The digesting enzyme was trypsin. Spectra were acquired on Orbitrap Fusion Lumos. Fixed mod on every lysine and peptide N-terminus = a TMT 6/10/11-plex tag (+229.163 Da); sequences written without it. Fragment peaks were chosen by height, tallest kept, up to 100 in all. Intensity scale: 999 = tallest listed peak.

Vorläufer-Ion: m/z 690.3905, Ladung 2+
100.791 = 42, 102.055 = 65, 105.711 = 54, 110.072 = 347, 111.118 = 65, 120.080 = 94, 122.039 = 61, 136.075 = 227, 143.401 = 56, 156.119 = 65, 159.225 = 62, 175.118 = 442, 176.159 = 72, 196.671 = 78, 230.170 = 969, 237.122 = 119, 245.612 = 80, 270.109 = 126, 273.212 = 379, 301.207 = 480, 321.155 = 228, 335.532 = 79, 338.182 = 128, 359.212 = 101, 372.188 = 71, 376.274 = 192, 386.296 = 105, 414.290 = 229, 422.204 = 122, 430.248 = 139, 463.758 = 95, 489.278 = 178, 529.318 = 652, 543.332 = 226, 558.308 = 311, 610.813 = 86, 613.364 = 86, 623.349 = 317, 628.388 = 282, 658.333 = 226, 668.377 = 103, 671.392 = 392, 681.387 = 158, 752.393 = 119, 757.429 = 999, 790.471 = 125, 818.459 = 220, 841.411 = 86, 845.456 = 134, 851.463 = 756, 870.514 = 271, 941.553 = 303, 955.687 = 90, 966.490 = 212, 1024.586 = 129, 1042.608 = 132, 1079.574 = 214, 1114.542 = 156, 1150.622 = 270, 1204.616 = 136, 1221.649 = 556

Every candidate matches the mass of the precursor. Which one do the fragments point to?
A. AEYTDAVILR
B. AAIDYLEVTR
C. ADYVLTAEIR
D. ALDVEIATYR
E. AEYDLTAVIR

Pick D, ALDVEIATYR.

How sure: 99%
Peak labels: b5 (757.429), whole tag (230.170), y7 (851.463), b3 (529.318), b1 (301.207), y1 (175.118), a1 (273.212), y5 (623.349), b7 (941.553), b4 (628.388), b6 (870.514), b2 (414.290), y2-NH3 (321.155), Imm-Y (136.075), y9 (1079.574), y8 (966.490), parent-H2O++ (681.387), b8 (1042.608), b8-H2O (1024.586), y2 (338.182), y3-NH3 (422.204), y6 (752.393), a2 (386.296), Imm-E (102.055)